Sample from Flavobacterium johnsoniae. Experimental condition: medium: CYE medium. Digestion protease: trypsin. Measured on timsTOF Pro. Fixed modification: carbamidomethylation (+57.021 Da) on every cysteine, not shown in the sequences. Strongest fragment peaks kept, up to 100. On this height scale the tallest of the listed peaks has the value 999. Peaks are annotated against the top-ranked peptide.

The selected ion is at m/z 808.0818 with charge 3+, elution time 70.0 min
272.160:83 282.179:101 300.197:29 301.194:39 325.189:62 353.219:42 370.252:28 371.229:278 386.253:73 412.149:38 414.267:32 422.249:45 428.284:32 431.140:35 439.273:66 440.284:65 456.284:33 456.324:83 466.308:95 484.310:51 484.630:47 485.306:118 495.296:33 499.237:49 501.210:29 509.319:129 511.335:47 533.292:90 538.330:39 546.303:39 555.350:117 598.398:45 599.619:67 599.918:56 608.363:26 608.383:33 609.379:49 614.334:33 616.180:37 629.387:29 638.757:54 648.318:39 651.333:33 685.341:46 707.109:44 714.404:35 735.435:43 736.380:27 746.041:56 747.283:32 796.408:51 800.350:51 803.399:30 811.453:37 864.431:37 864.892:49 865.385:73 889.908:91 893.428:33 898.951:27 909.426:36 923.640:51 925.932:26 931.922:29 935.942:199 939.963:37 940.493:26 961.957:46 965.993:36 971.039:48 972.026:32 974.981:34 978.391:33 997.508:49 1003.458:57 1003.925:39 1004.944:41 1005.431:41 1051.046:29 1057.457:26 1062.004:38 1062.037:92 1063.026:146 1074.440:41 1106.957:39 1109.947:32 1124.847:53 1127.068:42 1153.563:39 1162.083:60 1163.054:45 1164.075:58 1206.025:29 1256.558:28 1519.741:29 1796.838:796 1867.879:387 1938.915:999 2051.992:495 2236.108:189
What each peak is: 533.29 [y5] | 648.32 [y6] | 909.43 [y8] | 1796.84 [y16] | 1867.88 [y17] | 1938.92 [y18] | 2051.99 [y19] | 1062.00 [y20^2] | 2236.11 [y21] | 746.04 [y21^3] | 1162.08 [y22^2] | 300.20 [b3] | 371.23 [b4] | 484.31 [b5] | 555.35 [b6] | 889.91 [y16-H2O^2] | 925.93 [y17-NH3^2] | 1153.56 [y22-NH3^2] | 282.18 [b3-H2O] | 353.22 [b4-H2O] | 466.31 [b5-H2O] | 608.38 [b7-H2O] | 272.16 [int SLA]
Leading candidate: VSLALAAPSVMKEESNFDEGTVK
Probability: 90%
Elemental formula: C105H172N26O37S
Monoisotopic mass: 2421.2097 Da
Precursor error: +5.7 ppm
Cleavages seen: 10 of 22
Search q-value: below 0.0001
From protein: Alpha-2-macroglobulin family protein (SAMN05444388_103406, A0A1M5LCA2)
Residues: 1204-1226
Precursor neutral mass: 2421.224 Da
Order not shown by the fragments: P8-S15, N16-F17, E19-K23